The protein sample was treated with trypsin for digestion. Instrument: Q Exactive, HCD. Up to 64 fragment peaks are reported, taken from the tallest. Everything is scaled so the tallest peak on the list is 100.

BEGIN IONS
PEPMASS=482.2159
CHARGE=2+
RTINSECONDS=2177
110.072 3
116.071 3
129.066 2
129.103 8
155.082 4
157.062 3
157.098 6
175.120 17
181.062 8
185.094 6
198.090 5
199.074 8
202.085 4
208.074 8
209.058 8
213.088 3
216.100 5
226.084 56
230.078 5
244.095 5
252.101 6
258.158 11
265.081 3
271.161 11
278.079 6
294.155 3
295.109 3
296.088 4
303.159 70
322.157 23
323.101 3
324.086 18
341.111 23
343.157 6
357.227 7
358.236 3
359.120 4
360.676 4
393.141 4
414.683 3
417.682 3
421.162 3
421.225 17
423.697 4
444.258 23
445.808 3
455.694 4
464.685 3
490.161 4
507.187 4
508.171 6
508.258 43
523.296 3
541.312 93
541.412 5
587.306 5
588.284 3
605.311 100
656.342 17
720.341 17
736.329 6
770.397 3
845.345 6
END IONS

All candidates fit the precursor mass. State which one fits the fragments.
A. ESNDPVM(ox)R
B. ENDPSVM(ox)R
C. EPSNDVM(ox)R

B - ENDPSVM(ox)R. How many b and y ions does each candidate match? 3 for A, 10 for B and 3 for C.

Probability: 99%
Fragment annotation:
605.311	y_5
541.312	y_5-CH4SO
303.159	y_5 2+
226.084	b_2-H2O
508.258	y_4
322.157	y_2
444.258	y_4-CH4SO
341.111	b_3-H2O
720.341	y_6
421.225	y_3
656.342	y_6-CH4SO
175.120	y_1
258.158	y_2-CH4SO
271.161	y_5-CH4SO 2+
357.227	y_3-CH4SO
185.094	internal-PS
157.098	internal-PS-CO
230.078	internal-ND
216.100	a_2
244.095	b_2
587.306	y_5-H2O
360.676	y_6 2+
202.085	internal-ND-CO
359.120	b_3
588.284	y_5-NH3
294.155	y_5-H2O 2+
213.088	internal-DP